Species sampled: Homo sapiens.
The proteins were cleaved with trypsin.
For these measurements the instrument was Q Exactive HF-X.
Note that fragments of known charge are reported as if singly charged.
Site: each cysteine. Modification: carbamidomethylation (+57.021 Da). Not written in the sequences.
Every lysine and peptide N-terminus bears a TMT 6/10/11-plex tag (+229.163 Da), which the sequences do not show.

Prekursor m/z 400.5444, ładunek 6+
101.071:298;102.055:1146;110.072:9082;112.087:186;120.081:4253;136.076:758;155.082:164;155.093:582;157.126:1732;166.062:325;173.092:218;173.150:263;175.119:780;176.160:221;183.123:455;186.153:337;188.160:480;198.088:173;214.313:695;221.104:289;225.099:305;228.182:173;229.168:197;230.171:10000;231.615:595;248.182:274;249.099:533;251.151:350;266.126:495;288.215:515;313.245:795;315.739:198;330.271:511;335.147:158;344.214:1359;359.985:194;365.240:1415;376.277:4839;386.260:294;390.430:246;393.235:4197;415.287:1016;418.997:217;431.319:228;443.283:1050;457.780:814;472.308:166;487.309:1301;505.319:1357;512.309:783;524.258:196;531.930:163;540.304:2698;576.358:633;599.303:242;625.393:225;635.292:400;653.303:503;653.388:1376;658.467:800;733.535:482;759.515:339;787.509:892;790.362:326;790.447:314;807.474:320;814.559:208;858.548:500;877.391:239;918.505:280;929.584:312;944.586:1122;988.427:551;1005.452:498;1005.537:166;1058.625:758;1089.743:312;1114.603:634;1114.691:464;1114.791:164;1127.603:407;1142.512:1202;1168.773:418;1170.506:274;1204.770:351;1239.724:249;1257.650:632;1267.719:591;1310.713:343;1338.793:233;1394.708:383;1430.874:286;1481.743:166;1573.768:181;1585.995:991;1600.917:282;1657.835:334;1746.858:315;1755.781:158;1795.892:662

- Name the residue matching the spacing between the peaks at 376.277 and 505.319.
  A residue mass of 129.043, that of glutamate (E), matches the observed gap of 129.042.

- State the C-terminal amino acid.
  Lysine, i.e. K.

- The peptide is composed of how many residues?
  It contains 15 residues.

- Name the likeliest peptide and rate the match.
  YFLHQSHEEREHAEK, probability 0.99

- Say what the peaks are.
  101.071 imm. Q
102.055 imm. E
110.072 imm. H
112.087 imm. R-17
120.081 imm. F
136.076 imm. Y
225.099 int. SH
230.171 tag ion
251.151 int. LH
266.126 int. HQ
365.240 a1
376.277 y1
393.235 b1
487.309 y2-18
505.319 y2
512.309 a2
540.304 b2
576.358 y3
625.393 a3
653.388 b3
790.447 b4
918.505 b5
1005.537 b6
1127.603 y7

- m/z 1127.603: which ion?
  The peak at m/z 1127.603 comes from y7, that is, the last 7 residues (EREHAEK), charge 1+.

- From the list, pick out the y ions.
  y1, y2, y3 and y7.